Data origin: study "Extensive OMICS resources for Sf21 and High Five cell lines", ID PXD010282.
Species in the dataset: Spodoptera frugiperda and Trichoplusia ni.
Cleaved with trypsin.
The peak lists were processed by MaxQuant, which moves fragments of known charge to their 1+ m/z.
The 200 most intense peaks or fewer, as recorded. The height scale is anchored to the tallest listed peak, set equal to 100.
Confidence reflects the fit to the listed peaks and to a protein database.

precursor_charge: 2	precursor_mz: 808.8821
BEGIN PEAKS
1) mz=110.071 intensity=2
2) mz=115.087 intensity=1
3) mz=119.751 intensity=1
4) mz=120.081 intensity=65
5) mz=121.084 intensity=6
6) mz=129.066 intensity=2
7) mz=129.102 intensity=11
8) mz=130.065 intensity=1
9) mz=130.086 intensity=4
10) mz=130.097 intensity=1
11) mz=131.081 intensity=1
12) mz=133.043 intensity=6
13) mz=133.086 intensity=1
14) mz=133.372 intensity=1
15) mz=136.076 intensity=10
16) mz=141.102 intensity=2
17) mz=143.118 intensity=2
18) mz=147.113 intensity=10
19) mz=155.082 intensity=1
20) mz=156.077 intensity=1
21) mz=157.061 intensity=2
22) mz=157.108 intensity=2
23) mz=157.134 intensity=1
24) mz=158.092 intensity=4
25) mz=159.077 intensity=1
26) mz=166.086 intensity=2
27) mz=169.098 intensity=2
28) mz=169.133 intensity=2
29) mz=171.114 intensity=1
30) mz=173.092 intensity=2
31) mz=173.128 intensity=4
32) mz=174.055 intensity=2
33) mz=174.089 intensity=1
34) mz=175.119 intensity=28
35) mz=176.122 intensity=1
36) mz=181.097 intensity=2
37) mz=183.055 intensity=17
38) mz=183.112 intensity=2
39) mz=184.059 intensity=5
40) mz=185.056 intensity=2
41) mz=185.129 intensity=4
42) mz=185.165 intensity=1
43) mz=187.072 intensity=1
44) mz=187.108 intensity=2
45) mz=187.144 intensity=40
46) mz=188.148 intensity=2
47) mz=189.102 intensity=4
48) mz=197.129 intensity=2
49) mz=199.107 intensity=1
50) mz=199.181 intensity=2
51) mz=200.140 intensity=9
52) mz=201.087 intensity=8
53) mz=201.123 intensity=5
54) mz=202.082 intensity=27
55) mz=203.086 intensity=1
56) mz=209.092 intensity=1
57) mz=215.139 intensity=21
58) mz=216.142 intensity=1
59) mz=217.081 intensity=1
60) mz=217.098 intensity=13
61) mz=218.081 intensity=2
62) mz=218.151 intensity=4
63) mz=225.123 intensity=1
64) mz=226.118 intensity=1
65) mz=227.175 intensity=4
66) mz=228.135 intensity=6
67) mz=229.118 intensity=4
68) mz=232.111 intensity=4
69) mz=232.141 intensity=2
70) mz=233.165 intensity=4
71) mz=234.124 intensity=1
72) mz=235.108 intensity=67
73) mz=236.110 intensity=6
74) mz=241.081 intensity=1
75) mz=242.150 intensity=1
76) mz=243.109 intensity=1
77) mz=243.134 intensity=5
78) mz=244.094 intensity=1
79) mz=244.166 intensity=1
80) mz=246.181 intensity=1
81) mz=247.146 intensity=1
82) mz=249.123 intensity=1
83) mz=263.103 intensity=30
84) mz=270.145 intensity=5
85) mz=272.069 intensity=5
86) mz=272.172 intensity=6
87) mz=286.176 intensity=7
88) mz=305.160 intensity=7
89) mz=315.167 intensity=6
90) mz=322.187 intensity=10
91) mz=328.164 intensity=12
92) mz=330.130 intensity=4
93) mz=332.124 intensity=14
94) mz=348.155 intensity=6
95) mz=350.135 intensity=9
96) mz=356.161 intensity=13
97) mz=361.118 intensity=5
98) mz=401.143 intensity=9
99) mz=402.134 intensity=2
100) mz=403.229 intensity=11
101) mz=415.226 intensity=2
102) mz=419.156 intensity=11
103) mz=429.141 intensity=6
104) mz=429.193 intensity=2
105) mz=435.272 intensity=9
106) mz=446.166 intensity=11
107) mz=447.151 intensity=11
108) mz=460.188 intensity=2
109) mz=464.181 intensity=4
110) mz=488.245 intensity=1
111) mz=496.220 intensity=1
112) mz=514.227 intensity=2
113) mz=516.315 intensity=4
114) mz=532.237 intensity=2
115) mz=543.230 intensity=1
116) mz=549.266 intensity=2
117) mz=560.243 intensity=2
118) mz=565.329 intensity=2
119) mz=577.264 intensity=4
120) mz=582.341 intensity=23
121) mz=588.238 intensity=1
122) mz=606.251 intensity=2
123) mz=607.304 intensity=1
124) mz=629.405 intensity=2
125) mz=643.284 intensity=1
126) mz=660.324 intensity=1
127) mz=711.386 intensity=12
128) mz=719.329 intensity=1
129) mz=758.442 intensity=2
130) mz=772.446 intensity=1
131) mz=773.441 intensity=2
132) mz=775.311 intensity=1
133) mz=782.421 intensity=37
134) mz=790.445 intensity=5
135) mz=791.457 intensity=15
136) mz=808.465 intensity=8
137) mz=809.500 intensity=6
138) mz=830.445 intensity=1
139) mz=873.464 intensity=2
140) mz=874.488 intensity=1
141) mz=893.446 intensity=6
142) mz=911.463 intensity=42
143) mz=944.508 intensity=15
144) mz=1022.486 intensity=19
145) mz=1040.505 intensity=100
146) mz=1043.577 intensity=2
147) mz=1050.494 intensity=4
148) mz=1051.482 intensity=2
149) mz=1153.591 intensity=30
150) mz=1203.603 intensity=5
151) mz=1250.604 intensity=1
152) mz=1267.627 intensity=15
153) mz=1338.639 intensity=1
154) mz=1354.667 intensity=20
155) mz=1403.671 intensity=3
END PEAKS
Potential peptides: {"N[Deamidated]FSNIEEAEFLFR": 0.98}
Formula: C74H105N17O24 | Calculated monoisotopic mass: 1615.7518 Da | Bond coverage: 11 of 12 | Observed mass: 1615.750 Da
Matched peaks:
* 175.119 = y1
* 322.187 = y2
* 435.272 = y3
* 582.341 = y4
* 711.386 = y5
* 782.421 = y6
* 911.463 = y7
* 1040.505 = y8
* 1153.591 = y9
* 1267.627 = y10
* 1354.667 = y11
* 263.103 = b2
* 350.135 = b3
* 464.181 = b4
* 577.264 = b5
* 157.108 = y1-H2O
* 158.092 = y1-NH3
* 305.160 = y2-NH3
* 893.446 = y7-H2O
* 1250.604 = y10-NH3
* 332.124 = b3-H2O
* 446.166 = b4-H2O
* 447.151 = b4-NH3
* 235.108 = a2
* 549.266 = a5
* 173.092 = internal-EA-CO
* 174.089 = internal-SN-CO
* 200.140 = internal-NI-CO
* 201.087 = internal-EA
* 202.082 = internal-SN
* 215.139 = internal-IE-CO
* 225.123 = internal-IE-H2O
* 228.135 = internal-NI
* 243.134 = internal-IE
* 315.167 = internal-SNI
* 330.130 = internal-EEA
* 348.155 = internal-AEF
* 120.081 = immonium F
* 121.084 = immonium F isotope
* 176.122 = y1 isotope
* 203.086 = internal-SN isotope
* 216.142 = internal-IE-CO isotope
* 236.110 = a2 isotope